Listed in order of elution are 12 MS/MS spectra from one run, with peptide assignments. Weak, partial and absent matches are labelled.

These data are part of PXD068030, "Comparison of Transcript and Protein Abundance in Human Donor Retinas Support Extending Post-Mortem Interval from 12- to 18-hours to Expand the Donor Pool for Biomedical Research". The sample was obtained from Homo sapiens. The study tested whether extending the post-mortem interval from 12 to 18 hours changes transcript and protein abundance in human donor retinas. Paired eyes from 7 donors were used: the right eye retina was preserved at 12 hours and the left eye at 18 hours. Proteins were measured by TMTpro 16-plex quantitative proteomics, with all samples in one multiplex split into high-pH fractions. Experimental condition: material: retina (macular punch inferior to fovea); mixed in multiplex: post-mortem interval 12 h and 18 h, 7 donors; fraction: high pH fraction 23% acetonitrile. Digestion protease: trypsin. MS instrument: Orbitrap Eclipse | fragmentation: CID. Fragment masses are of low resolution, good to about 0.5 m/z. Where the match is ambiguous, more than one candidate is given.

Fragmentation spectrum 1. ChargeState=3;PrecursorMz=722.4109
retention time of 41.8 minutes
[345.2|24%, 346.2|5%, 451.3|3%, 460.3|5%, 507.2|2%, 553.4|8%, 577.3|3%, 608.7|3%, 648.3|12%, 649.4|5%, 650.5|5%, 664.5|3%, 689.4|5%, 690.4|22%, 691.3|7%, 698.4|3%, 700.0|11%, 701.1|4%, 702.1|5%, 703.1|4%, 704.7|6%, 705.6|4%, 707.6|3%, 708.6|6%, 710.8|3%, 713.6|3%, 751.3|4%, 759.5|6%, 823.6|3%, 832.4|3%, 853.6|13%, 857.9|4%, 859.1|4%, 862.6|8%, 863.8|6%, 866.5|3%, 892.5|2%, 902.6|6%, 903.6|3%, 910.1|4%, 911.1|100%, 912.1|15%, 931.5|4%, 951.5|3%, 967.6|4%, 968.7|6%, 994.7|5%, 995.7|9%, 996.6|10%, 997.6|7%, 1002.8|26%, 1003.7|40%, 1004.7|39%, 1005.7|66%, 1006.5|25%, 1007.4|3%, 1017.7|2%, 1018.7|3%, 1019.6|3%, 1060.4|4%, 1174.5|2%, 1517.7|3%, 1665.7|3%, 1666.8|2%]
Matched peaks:
- 345.2: y3
- 460.3: y4
- 892.5: y5
- 553.4: y7++
- 710.8: y10++
- 1517.7: y11
- 759.5: y11++
- 823.6: y13++
- 859.1: y14++
- 577.3: b4
- 648.3: b5
- 832.4: b7
- 931.5: b8
- 1060.4: b9
- 1174.5: b10
- 853.6: b12++
- 911.1: b13++
- 995.7: b15++
- 649.4: b5 isotope
ID: [TMTpro]-GSAGAPSVENVK[TMTpro]N[Deamidated]GIR - 98%
Monoisotopic mass: 2164.2097 Da; Mass error: +0.5 ppm; Bond coverage: 13 of 15

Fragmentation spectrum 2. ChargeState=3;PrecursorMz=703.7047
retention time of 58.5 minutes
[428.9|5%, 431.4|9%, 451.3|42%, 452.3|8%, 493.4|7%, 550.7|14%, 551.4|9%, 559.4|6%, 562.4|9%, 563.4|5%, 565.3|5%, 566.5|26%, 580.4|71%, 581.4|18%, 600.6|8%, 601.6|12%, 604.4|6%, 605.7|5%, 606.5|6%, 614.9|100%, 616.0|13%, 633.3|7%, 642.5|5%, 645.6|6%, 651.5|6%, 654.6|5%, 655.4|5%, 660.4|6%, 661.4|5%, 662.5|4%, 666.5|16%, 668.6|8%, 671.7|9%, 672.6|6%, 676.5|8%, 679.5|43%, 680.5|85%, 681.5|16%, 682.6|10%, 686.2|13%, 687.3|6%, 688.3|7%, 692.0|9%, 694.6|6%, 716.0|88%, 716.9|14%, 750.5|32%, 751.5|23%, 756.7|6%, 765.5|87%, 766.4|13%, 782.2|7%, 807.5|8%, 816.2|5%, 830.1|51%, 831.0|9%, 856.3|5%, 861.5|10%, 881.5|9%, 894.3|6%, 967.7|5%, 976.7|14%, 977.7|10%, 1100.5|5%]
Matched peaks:
- 451.3: y1
- 580.4: y2
- 679.5: y3
- 750.5: y4
- 881.5: y5
- 604.4: b2
- 856.3: b4
- 1100.5: b6
- 550.7: b6++
- 614.9: b7++
- 680.5: b8++
- 716.0: b9++
- 765.5: b10++
- 830.1: b11++
- 562.4: y2-H2O
- 452.3: y1 isotope
- 581.4: y2 isotope
ID: [TMTpro]-WLHN[Deamidated]EDQMAVEK[TMTpro] - 95%
Monoisotopic mass: 2108.0858 Da; Mass error: +3.1 ppm; Bond coverage: 8 of 11

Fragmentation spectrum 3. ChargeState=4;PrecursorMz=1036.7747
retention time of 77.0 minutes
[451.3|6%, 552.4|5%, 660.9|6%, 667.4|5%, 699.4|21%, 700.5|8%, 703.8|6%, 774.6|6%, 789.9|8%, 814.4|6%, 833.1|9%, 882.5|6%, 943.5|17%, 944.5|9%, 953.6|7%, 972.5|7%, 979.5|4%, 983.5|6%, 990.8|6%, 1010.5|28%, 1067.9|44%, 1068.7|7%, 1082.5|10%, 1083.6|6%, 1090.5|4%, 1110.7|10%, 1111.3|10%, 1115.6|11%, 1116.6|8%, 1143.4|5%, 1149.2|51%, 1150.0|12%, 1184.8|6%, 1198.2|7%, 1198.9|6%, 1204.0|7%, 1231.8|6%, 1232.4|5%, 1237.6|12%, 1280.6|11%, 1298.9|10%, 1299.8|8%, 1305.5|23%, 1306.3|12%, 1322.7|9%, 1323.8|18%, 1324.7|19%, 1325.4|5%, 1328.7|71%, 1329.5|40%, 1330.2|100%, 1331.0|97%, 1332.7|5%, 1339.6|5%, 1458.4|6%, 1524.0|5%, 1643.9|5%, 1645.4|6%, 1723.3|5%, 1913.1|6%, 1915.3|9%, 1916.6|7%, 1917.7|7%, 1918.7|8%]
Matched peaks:
- 451.3: y1
- 552.4: y2
- 699.4: y3
- 814.4: y4
- 943.5: y5
- 1115.6: y7
- 774.6: y8++
- 990.8: y9++
- 789.9: y12+++
- 833.1: y13+++
- 972.5: y16+++
- 1237.6: y23+++
- 882.5: b5
- 1298.9: b16++
- 1010.5: b17+++
- 1067.9: b19+++
- 1149.2: b21+++
- 1082.5: b7 or b15++
- 1110.7: b20+++ or y11-H2O++
- 700.5: y3 isotope
- 944.5: y5 isotope
- 1116.6: y7 isotope
ID: [TMTpro]-ETFSLAEFC[Carbamidomethyl]EEEEEEK[TMTpro]K[TMTpro]GDEDFTK[TMTpro] selected as M+1 - 99%
Monoisotopic mass: 4142.0672 Da; Bond coverage: 13 of 23

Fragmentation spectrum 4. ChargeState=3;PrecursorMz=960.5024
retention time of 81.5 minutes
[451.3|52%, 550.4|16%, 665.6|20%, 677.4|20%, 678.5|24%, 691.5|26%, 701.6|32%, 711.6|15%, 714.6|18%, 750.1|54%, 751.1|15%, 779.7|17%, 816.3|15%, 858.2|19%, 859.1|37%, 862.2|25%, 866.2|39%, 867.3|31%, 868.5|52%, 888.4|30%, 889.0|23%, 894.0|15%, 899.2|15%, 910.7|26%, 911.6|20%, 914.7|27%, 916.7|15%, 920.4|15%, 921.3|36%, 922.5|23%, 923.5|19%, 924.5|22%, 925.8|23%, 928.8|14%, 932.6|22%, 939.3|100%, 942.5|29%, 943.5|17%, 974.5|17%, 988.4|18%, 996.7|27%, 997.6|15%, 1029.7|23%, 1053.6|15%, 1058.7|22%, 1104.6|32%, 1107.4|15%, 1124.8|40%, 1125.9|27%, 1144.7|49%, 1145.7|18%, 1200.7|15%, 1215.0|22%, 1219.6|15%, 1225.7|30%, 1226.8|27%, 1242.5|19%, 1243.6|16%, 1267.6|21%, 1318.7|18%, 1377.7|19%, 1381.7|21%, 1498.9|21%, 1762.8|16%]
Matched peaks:
- 451.3: y1
- 550.4: y2
- 665.6: y3
- 1104.6: y7
- 1267.6: y8
- 1381.7: y9
- 691.5: y9++
- 868.5: y13++
- 701.6: b4
- 914.7: b6
- 1029.7: b7
- 1144.7: b8
- 714.6: b11++
- 1498.9: b12
- 750.1: b12++
- 888.4: b14++
- 1215.0: b20++
- 974.5: y15-H2O++
- 1145.7: b8 isotope
ID: [TMTpro]-VIAINVDDPDAANYN[Ammonia-loss]DINDVK[TMTpro] - 60%; or [TMTpro]-VIAINVDDPDAANYNDIN[Ammonia-loss]DVK[TMTpro] - 10%
Localization is not certain.

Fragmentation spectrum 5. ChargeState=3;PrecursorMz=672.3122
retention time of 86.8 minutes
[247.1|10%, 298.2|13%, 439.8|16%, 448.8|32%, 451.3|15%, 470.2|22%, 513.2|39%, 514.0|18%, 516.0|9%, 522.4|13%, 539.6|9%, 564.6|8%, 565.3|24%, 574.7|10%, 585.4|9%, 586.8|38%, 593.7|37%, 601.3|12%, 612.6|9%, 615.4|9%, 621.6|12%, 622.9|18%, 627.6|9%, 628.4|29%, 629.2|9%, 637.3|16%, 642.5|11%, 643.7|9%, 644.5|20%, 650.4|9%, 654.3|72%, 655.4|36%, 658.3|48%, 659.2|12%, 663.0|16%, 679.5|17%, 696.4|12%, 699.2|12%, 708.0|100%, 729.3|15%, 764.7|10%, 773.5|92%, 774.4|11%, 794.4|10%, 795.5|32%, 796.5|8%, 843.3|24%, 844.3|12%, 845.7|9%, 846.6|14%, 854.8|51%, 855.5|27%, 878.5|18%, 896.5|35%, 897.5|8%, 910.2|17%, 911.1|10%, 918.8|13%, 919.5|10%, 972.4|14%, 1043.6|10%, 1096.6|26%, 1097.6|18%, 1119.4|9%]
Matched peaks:
- 470.2: y3
- 601.3: y4
- 658.3: y5
- 729.3: y6
- 843.3: y7
- 972.4: y8
- 1119.4: y9
- 696.4: b3
- 795.5: b4
- 896.5: b5
- 448.8: b5++
- 1043.6: b6
- 586.8: b7++
- 679.5: b9++
- 708.0: b10++
- 773.5: b11++
- 854.8: b12++
- 878.5: b5-H2O
- 659.2: y5 isotope
- 796.5: b4 isotope
- 844.3: y7 isotope
- 897.5: b5 isotope
ID: [TMTpro]-LYDVTFENAGMYQC[Carbamidomethyl] - 90%
Monoisotopic mass: 2013.9137 Da; Mass error: +0.5 ppm; Bond coverage: 10 of 13; Peptide ends: one end was not made by the enzyme

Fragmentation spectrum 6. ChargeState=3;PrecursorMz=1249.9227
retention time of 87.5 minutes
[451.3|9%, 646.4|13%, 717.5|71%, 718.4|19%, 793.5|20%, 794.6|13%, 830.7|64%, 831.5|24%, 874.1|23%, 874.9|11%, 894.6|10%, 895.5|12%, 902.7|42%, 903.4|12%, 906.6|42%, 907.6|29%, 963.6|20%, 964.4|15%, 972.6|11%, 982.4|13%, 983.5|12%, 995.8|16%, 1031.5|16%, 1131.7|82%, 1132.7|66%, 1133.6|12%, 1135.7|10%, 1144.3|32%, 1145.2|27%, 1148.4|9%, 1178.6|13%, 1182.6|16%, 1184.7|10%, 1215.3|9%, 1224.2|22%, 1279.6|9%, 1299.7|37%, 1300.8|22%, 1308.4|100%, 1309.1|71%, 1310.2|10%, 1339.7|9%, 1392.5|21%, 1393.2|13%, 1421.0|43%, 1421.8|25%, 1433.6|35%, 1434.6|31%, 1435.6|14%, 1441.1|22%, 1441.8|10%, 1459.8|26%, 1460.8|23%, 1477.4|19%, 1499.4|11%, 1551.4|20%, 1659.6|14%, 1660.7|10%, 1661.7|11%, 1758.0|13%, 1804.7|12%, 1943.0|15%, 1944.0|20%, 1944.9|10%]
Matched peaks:
- 895.5: y9
- 982.4: y10
- 1182.6: y12
- 1279.6: y13
- 1433.6: y15
- 717.5: y15++
- 1659.6: y17
- 830.7: y17++
- 874.1: y18++
- 902.7: y19++
- 995.8: y20++
- 1144.3: y23++
- 1224.2: y24++
- 1308.4: y26++
- 1392.5: y28++
- 1421.0: y29++
- 1477.4: y30++
- 646.4: b3
- 793.5: b4
- 906.6: b5
- 963.6: b6
- 1131.7: b8
- 1299.7: b10
- 1459.8: b11
- 1943.0: b15
- 1758.0: b32++
- 1309.1: b23-H2O++
- 794.6: b4 isotope
- 907.6: b5 isotope
- 964.4: b6 isotope
- 1132.7: b8 isotope
- 1300.8: b10 isotope
- 1434.6: y15 isotope
- 1460.8: b11 isotope
- 1660.7: y17 isotope
- 1944.0: b15 isotope
ID: [TMTpro]-EVIFLGPAPAC[Carbamidomethyl]PEAWGSPEPGPAESSADMDGSGR selected as M+2 - 90%
Monoisotopic mass: 3744.7361 Da; Bond coverage: 17 of 33

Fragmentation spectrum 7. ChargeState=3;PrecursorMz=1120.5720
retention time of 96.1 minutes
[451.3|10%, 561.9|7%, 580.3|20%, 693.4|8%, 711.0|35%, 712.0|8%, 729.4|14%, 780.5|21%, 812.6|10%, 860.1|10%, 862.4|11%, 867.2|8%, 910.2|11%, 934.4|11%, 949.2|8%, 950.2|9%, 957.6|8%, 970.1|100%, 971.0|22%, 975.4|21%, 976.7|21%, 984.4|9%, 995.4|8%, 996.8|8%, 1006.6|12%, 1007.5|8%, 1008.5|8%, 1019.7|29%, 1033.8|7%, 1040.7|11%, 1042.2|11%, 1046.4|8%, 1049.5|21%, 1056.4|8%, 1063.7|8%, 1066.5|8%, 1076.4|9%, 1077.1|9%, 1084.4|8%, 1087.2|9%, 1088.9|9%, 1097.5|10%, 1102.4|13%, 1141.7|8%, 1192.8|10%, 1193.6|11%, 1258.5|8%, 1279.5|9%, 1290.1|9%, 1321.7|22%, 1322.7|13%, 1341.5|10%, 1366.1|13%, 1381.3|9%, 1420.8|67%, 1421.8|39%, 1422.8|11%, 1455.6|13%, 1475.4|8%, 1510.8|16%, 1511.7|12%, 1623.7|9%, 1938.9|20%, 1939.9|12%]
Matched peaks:
- 451.3: y1
- 580.3: y2
- 693.4: y3
- 780.5: y4
- 1008.5: y6
- 1623.7: y13
- 812.6: y13++
- 1938.9: y16
- 970.1: y16++
- 1019.7: y17++
- 1192.8: y20++
- 862.4: b5
- 975.4: b6
- 561.9: b7++
- 1193.6: b8
- 1321.7: b9
- 1420.8: b10
- 711.0: b10++
- 1290.1: b22++
- 957.6: b6-H2O
- 1381.3: b24-H2O++
- 1322.7: b9 isotope
- 1421.8: b10 isotope
- 1939.9: y16 isotope
ID: [TMTpro]-EELGELFAQVPSMGEEGGDADLSIEK[TMTpro] selected as M+1 - 90%
Monoisotopic mass: 3357.6783 Da; Bond coverage: 12 of 25

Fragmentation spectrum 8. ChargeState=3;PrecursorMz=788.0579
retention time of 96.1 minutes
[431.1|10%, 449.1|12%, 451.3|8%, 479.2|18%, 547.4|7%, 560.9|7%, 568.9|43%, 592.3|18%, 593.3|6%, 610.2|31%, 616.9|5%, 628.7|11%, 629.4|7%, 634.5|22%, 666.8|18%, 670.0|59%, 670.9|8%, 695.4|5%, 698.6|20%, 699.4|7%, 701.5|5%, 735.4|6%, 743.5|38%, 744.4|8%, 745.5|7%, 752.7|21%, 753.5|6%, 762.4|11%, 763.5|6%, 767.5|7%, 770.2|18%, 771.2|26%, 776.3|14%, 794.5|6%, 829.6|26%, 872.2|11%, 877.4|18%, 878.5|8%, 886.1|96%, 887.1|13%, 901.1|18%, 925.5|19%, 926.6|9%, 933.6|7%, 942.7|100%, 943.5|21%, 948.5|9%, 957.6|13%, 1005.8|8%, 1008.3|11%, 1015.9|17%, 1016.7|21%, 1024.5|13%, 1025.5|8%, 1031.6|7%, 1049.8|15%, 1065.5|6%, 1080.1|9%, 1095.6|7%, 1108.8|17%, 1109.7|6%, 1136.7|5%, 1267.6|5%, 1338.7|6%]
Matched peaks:
- 479.2: y4
- 592.3: y5
- 762.4: y7
- 877.4: y8
- 1024.5: y9
- 1095.6: y10
- 735.4: b4
- 1065.5: b7
- 1136.7: b8
- 568.9: b8++
- 1267.6: b9
- 634.5: b9++
- 1338.7: b10
- 670.0: b10++
- 743.5: b11++
- 829.6: b13++
- 886.1: b14++
- 942.7: b15++
- 1015.9: b16++
- 1080.1: b17++
- 1108.8: b18++
- 933.6: b15-H2O++
- 593.3: y5 isotope
- 763.5: y7 isotope
- 878.5: y8 isotope
- 1025.5: y9 isotope
ID: [TMTpro]-SVDETTQAMAFDGIIFQGQ - 90%
Monoisotopic mass: 2361.1483 Da; Mass error: +1.5 ppm; Bond coverage: 13 of 18; Peptide ends: one end was not made by the enzyme

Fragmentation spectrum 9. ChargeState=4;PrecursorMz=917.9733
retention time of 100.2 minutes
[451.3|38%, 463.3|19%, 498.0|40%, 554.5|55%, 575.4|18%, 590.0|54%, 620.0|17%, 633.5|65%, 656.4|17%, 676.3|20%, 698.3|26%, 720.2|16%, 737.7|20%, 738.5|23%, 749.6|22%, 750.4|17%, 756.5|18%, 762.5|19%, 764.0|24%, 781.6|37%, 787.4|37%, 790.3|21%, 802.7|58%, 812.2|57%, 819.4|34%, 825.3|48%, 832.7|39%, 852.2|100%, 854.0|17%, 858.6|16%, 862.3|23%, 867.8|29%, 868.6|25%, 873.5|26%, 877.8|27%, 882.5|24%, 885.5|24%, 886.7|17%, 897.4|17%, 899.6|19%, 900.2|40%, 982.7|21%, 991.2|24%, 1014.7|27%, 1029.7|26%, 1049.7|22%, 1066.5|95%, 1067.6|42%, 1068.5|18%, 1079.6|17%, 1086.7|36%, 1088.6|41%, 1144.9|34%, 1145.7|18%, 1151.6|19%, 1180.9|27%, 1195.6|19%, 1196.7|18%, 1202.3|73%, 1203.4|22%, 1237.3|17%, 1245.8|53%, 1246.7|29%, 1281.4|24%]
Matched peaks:
- 698.3: y5
- 1066.5: y9
- 1195.6: y10
- 1202.3: y21++
- 1245.8: y22++
- 1281.4: y23++
- 575.4: b3
- 738.5: b4
- 1088.6: b18++
- 1180.9: b20++
- 498.0: y3 or b7++
- 1079.6: b18-H2O++ or a8
- 1067.6: y9 isotope
ID: [TMTpro]-QAAYQAGLASPENSEQLIIALEPEAASIYC[Carbamidomethyl]R selected as M+1 - 90%
Monoisotopic mass: 3666.8524 Da; Bond coverage: 10 of 30

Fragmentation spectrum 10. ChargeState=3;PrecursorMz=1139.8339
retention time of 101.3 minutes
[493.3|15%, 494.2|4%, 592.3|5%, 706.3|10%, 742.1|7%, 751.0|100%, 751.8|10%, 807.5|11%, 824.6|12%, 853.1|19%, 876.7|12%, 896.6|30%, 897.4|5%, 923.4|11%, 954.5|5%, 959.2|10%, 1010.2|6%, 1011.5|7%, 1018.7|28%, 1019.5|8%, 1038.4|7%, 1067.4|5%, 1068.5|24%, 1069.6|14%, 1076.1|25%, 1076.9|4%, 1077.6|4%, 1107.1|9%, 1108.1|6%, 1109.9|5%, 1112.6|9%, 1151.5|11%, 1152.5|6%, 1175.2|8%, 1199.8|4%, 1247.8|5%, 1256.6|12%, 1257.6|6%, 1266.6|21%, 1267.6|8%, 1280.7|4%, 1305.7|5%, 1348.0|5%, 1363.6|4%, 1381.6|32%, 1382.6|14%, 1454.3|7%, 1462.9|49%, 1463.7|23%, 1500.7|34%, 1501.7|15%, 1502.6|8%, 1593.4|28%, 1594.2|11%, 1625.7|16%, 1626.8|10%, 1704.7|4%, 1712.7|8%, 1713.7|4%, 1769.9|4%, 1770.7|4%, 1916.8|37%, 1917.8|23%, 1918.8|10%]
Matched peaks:
- 493.3: y4
- 592.3: y5
- 706.3: y6
- 807.5: y7
- 954.5: y8
- 1011.5: y9
- 1068.5: y10
- 1199.8: y11
- 1256.6: y12
- 1500.7: y14
- 751.0: y14++
- 824.6: y15++
- 1704.7: y16
- 853.1: y16++
- 896.6: y17++
- 1018.7: y19++
- 1076.1: y20++
- 1247.8: y23++
- 923.4: b6
- 1038.4: b7
- 1151.5: b8
- 1266.6: b9
- 1381.6: b10
- 1625.7: b12
- 1712.7: b13
- 1769.9: b14
- 1916.8: b15
- 959.2: b15++
- 1175.2: b19++
- 1305.7: b22++
- 1462.9: b25++
- 1593.4: b27++
- 1363.6: b10-H2O
- 876.7: b14-H2O++
- 494.2: y4 isotope
- 1069.6: y10 isotope
- 1152.5: b8 isotope
- 1257.6: y12 isotope
- 1267.6: b9 isotope
- 1382.6: b10 isotope
- 1501.7: y14 isotope
- 1626.8: b12 isotope
- 1713.7: b13 isotope
- 1770.7: b14 isotope
- 1917.8: b15 isotope
ID: [TMTpro]-N[Deamidated]GEEGMDIDDPFSGFPM[Oxidation]GMGGFTNVNFGR selected as M+1 - 90%
Monoisotopic mass: 3415.4756 Da; Bond coverage: 19 of 28

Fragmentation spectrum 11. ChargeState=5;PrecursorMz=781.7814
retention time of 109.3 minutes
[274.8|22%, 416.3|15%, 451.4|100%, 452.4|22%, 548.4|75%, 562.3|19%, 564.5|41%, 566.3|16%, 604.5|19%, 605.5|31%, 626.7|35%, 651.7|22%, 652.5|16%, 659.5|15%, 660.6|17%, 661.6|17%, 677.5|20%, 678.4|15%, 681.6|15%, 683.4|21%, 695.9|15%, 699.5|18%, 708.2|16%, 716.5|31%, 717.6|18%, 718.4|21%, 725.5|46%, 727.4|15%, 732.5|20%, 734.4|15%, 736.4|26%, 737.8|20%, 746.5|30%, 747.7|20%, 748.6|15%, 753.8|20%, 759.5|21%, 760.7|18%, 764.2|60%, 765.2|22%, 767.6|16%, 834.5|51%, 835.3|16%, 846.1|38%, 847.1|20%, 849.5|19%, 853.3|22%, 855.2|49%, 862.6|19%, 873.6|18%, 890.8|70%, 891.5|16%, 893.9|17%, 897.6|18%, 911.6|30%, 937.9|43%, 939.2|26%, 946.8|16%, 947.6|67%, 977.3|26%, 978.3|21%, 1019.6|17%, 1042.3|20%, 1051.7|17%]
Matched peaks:
- 451.4: y1
- 548.4: y2
- 274.8: y2++
- 605.5: y3
- 734.4: y4
- 604.5: y8++
- 911.6: y13++
- 736.4: b5
- 849.5: b6
- 564.5: a3
- 855.2: y12++ or b13++
- 452.4: y1 isotope
ID: [TMTpro]-ATDGSLQSEDWTLNMEIC[Carbamidomethyl]DIINETEEGPK[TMTpro] selected as M+1 - 85%
Monoisotopic mass: 3902.8687 Da; Bond coverage: 8 of 28

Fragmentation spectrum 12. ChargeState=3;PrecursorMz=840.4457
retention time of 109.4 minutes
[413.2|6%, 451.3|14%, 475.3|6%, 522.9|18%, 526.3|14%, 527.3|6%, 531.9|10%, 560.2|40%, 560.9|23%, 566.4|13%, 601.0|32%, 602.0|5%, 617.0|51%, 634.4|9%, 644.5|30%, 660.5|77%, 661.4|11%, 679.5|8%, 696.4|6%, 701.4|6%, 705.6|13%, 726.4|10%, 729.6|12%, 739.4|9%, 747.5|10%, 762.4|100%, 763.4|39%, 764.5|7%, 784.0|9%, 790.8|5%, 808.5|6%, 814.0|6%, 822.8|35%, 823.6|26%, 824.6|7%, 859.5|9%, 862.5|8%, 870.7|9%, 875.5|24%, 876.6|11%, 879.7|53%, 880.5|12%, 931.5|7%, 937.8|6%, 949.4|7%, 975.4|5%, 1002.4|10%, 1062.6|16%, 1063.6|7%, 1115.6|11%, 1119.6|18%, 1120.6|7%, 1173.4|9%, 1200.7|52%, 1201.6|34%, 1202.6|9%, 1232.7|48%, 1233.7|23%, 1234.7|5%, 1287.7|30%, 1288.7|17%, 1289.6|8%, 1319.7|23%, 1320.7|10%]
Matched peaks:
- 762.4: y6
- 875.5: y7
- 1200.7: y10
- 601.0: y10++
- 1287.7: y11
- 644.5: y11++
- 729.6: y13++
- 634.4: b3
- 747.5: b4
- 862.5: b5
- 949.4: b6
- 475.3: b6++
- 1062.6: b7
- 531.9: b7++
- 1119.6: b8
- 1232.7: b9
- 617.0: b9++
- 1319.7: b10
- 660.5: b10++
- 822.8: b13++
- 879.7: b14++
- 1173.4: b19++
- 931.5: b6-H2O
- 814.0: b13-H2O++
- 870.7: b14-H2O++
- 763.4: y6 isotope
- 876.6: y7 isotope
- 1063.6: b7 isotope
- 1120.6: b8 isotope
- 1201.6: y10 isotope
- 1233.7: b9 isotope
- 1288.7: y11 isotope
- 1320.7: b10 isotope
ID: [TMTpro]-N[Deamidated]DVLDSLGISPDLLPEDFVR - 95%
Monoisotopic mass: 2518.3127 Da; Mass error: +1.0 ppm; Bond coverage: 11 of 19